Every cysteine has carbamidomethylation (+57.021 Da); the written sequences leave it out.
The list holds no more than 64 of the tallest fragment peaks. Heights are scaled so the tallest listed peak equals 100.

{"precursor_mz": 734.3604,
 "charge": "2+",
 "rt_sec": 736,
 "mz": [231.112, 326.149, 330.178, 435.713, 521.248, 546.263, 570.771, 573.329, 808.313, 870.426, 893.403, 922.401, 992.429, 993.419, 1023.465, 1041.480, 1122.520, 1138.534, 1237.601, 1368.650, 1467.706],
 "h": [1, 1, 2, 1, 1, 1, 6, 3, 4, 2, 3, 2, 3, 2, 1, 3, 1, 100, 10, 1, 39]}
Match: VMVPGGGHCGANIAK (99%)
Mods: only the fixed ones | Formula: C61H102N20O18S2 | Intensity explained: 88% | Bond coverage: 7 of 14 | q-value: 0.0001 | Peptide ends: one end was not made by the enzyme
Annotation:
| m/z | ion |
|---|---|
| 1138.534 | y12+ |
| 1467.706 | precursor+ |
| 1237.601 | y13+ |
| 573.329 | y6+ |
| 1041.480 | y11+ |
| 330.178 | b3+ |
| 870.426 | y8+ |
| 1023.465 | b11+ |
| 1368.650 | y14+ |
| 231.112 | b2+ |
| 521.248 | y11++ |
| 435.713 | y8++ |

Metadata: Sample from Periconia digitata. Mycelium ground in liquid nitrogen, sequential Tris/NaCl/urea/guanidine extraction, reduction, alkylation, trypsin digestion, C18 cleanup; nanoUHPLC timsTOF Pro PASEF DDA, Aurora C18 column, 57 min gradient. Conditions of this sample: strain: Y3 (CNCM I-4278); material: mycelium. Protein cleavage by trypsin. Instrument = timsTOF Pro.